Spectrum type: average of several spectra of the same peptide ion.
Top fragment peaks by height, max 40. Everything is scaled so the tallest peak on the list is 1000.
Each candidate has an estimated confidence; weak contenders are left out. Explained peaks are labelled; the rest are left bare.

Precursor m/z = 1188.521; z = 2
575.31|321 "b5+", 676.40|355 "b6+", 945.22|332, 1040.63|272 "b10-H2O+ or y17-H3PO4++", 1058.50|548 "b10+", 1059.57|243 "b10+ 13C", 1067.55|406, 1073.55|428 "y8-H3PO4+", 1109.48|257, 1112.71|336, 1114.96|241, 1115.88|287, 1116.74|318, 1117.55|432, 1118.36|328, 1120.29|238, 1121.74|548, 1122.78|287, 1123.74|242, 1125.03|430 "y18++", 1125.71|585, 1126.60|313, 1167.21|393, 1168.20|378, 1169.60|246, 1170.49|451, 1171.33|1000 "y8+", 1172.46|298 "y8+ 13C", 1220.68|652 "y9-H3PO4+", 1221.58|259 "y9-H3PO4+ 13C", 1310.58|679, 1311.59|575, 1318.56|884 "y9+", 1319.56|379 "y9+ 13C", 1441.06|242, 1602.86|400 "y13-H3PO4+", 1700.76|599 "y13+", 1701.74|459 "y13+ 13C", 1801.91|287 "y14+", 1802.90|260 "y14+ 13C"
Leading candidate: [Dimethyl]-VAFNDTPTAIFWT[Phospho]DY[Phospho]VATR
Certainty: less likely, 35%
Runners-up: [Dimethyl]-VAFNDTPTAIFWTDY[Phospho]VAT[Phospho]R - less likely, 25%; [Dimethyl]-VAFNDTPTAIFWT[Phospho]DYVAT[Phospho]R - less likely, 25%
The site of the modification is ambiguous.
Source protein: Mitogen-activated protein kinase 16 (MPK16, Q8W4J2)

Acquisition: This one is from Arabidopsis thaliana. Fragmentation used: CID. Fragment m/z values are accurate only to about 0.5.